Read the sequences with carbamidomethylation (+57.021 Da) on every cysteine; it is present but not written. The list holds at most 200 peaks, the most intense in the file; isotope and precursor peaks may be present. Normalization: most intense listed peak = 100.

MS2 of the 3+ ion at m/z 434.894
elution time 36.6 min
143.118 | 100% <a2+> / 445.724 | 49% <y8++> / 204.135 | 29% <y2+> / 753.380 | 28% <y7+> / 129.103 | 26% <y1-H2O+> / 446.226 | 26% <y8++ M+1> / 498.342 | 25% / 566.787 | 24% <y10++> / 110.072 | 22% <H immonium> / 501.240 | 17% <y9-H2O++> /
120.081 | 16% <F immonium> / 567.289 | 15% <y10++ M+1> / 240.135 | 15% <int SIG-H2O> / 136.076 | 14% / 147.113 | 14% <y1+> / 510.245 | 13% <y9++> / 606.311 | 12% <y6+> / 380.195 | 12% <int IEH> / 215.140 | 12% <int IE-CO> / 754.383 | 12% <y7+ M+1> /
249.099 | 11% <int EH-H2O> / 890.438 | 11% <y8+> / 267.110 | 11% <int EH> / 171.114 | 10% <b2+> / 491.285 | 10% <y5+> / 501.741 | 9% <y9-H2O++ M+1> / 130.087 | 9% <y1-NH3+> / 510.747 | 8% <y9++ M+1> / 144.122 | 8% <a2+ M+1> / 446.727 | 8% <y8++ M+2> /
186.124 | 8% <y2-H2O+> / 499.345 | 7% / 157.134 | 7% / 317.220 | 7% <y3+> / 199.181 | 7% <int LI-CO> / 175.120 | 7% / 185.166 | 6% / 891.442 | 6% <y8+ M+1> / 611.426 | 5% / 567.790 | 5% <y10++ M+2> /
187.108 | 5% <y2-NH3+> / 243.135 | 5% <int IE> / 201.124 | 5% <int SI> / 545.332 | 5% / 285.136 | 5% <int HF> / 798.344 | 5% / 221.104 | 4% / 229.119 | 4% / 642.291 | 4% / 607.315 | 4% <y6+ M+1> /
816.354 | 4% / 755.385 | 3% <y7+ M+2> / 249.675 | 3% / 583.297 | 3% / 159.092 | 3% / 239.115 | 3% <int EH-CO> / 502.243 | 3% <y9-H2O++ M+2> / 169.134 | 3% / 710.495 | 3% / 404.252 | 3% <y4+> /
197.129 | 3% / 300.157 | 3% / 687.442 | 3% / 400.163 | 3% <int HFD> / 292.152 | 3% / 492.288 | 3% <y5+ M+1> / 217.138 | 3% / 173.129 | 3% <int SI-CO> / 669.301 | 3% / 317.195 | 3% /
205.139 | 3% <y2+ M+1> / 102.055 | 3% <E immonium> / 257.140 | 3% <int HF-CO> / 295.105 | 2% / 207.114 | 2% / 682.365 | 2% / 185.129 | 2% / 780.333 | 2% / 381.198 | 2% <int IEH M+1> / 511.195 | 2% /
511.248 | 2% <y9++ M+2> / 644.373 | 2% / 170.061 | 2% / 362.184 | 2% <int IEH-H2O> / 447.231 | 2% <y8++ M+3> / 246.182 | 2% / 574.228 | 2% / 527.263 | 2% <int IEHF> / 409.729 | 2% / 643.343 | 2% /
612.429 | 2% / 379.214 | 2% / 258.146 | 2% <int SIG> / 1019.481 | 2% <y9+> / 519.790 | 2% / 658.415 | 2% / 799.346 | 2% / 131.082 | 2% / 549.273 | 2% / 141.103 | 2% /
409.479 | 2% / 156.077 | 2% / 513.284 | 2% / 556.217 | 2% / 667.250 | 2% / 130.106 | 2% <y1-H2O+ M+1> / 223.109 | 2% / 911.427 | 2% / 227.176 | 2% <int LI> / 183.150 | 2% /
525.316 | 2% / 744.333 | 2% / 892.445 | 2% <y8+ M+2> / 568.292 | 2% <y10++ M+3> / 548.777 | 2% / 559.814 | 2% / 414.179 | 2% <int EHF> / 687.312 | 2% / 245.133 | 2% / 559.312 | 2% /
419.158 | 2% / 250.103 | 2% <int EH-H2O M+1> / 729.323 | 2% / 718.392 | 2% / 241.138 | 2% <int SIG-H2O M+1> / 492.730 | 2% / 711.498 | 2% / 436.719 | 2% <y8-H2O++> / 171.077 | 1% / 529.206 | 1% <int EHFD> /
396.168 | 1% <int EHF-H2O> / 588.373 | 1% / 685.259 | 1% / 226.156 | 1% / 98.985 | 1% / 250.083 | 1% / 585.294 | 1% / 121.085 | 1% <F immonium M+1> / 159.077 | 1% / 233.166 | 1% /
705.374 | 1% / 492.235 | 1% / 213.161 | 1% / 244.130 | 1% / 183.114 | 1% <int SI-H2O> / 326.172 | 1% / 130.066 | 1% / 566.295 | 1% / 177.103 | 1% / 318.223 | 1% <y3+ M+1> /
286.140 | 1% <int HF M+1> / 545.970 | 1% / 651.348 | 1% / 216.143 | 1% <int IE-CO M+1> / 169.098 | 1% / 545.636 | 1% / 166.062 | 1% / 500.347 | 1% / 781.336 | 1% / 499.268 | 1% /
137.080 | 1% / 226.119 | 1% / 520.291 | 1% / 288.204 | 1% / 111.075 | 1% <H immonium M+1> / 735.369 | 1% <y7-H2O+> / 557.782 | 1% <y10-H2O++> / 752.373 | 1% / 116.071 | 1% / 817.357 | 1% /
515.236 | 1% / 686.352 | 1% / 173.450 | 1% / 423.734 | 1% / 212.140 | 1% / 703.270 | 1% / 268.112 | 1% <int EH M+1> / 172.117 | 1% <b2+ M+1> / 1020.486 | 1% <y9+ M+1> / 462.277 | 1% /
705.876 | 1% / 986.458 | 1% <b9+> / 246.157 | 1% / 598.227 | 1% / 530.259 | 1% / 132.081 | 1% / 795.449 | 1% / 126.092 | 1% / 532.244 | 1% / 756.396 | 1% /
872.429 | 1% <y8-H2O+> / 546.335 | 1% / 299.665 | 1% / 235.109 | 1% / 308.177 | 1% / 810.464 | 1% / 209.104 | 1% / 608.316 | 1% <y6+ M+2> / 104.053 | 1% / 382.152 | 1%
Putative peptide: GLIEHFDSSIGK 99%
Modifications: none
Calculated mass: 1301.6616 Da
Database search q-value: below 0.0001
Neutral mass: 1301.660 Da
Order not fixed by the main ion series: G1-L2

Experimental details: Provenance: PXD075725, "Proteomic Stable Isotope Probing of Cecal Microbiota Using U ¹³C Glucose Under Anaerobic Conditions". Enzymatic digestion was performed using trypsin. Instrument: Orbitrap Fusion Lumos; fragmentation: HCD.